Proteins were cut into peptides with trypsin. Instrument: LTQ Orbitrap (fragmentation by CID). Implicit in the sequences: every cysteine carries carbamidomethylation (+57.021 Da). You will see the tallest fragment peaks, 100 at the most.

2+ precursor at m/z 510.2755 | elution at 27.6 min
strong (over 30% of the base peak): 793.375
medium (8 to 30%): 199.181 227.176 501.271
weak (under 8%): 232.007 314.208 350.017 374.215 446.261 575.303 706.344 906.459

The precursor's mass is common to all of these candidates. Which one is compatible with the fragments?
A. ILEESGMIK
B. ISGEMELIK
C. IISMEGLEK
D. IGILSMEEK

Answer: C

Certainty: confident, 99%
Fragment matches:
a2: 199.181
b2: 227.176
b3: 314.208
y4: 446.261
parent-H2O++: 501.271
y5: 575.303
y6: 706.344
y7: 793.375
y8: 906.459